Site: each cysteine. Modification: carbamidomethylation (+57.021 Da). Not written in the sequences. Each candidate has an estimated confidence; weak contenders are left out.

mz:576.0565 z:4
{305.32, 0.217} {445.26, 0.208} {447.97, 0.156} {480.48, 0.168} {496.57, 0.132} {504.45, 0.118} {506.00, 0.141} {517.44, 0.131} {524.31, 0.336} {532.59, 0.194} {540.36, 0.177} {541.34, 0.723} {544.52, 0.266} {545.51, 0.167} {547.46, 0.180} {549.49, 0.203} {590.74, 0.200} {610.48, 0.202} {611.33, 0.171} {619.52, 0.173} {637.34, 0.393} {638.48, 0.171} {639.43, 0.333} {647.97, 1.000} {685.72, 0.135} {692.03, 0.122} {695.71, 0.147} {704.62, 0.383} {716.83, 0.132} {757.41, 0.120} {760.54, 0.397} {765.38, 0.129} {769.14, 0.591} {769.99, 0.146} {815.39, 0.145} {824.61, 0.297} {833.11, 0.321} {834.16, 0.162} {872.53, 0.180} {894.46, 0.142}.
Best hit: ALELLPKVEEVVSLM[+15.9949]NEDEK
Estimated confidence: probable
Molecular formula: C100H169N23O36S
Precursor error: +6.4 ppm
Bond coverage: 5 of 19
Measured neutral mass: 2300.197 Da
Residues the ladder does not order: A1-L5, V8-E10, V11-S13, L14-K20
Matched peaks: {"447.97": "y7^2+", "540.36": "b5", "590.74": "y10^2+", "637.34": "b6", "638.48": "b6 M+1", "704.62": "b13^2+", "765.38": "b7", "769.14": "y13^2+", "833.11": "y14^2+", "894.46": "y7"}

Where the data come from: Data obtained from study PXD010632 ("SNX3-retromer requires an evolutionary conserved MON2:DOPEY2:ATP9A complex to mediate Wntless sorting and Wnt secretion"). The sample was prepared from Homo sapiens. Sample conditions: strain: RPE-1; material: cell lysate; extract: GFP nanotrap immunoprecipitation; silac channels: GFP (light), GFP-SNX3 (medium), GFP-SNX12 (heavy). The proteins underwent trypsin digestion. Fragment spectra were generated by CID and measured on LTQ Orbitrap Velos. The fragment scans are low resolution (about ±0.5 m/z).